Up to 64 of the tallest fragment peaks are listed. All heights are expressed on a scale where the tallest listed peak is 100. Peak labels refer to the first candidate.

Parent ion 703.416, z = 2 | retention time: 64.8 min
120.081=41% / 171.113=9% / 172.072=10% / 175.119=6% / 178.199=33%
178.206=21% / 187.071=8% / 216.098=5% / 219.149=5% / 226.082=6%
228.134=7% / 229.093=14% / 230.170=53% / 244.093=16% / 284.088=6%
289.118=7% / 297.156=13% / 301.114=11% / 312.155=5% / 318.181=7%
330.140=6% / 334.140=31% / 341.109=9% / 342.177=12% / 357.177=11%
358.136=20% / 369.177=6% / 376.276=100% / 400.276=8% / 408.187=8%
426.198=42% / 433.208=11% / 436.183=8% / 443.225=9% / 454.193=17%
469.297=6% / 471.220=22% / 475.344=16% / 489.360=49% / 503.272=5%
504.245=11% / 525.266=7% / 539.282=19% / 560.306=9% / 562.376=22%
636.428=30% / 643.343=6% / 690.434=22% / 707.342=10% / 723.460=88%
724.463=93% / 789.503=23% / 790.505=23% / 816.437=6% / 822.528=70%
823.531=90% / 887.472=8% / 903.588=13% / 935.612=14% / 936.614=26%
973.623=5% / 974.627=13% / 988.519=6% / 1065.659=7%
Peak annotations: 120.081 imm. F | 187.071 b2 | 230.170 tag ion | 318.181 internal AFV | 334.140 b3 | 376.276 y1 | 433.208 b4 | 475.344 y2 | 504.245 b5 | 562.376 y3 | 690.434 y4 | 789.503 y5 | 790.505 y5 isotope | 973.623 y7
First choice: DAFVAIVQSVK[TMT6plex]
Confidence: 99%
Elemental formula: C62[13C]4H109N14[15N]O18
Calculated mass: 1404.8180 Da
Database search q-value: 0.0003
Protein: Annexin A6 (Anxa6, P14824)
Stretches of unproven order: D1-A2

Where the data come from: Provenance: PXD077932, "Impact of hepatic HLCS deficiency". Species: Mus musculus. Conditions of this sample: run type: fraction series; material: liver; genotype: Hlcs floxed; time: 24 h fasted; tmt mix: eGFP-injected control and iCre-injected Hlcs liver knockout; fraction: 5. Proteins were proteolysed with trypsin. Instrument: Orbitrap Fusion Lumos (fragmentation by HCD).